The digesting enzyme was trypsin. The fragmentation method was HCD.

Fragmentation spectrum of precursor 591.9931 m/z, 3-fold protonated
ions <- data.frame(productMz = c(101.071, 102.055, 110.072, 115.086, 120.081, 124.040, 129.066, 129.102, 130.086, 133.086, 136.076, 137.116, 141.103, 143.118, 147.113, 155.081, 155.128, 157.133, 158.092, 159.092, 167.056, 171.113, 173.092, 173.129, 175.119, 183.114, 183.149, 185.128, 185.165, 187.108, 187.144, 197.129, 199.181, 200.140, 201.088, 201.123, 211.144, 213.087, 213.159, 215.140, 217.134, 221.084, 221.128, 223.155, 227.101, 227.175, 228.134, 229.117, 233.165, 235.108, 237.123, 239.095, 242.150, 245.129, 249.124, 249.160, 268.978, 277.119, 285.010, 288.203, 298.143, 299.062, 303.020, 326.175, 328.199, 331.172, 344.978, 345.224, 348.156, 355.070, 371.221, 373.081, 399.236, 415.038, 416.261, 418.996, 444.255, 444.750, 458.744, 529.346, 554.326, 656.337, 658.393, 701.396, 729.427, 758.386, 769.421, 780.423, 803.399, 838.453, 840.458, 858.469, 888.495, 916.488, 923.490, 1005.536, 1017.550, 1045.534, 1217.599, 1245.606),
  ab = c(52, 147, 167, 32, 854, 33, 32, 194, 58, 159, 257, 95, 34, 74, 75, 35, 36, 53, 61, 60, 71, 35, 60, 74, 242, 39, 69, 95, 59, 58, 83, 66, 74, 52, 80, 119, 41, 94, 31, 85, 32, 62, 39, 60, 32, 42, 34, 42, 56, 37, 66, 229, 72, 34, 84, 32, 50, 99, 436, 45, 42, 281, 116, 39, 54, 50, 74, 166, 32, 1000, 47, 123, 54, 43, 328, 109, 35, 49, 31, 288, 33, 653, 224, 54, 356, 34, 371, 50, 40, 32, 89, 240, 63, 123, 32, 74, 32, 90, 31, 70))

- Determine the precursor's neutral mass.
  1772.957 Da, found by subtracting 1.00728 from the m/z and multiplying the difference by 3.

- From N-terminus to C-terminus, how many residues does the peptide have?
  Residues: 16.

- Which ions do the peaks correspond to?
  175.119: y1
288.203: y2
345.224: y3
416.261: y4
529.346: y5
658.393: y6
729.427: y7
858.469: y8
1005.536: y9
331.172: b3
444.255: b4
656.337: b6
769.421: b7
916.488: b8
458.744: b8^2+
1045.534: b9
1245.606: b11
158.092: y1-NH3
328.199: y3-NH3
399.236: y4-NH3
840.458: y8-H2O
888.495: a8
242.150: int IAG
348.156: int FEA
102.055: Imm-E
120.081: Imm-F

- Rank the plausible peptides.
  SSRLPDIFEAQ[Deamidated]IAGLR
Certainty: 99%

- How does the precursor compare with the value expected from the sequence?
  Since the calculated m/z is 591.9880, the error works out to +8.7 ppm.

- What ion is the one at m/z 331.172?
  The peak at m/z 331.172 is b3: the first 3 residues (SSR), charge 1+.

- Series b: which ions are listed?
  b3, b4, b6, b7, b8, b9 and b11.

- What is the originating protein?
  Keratin, type II cytoskeletal 7 (KRT7, P08729), residues 134 to 149.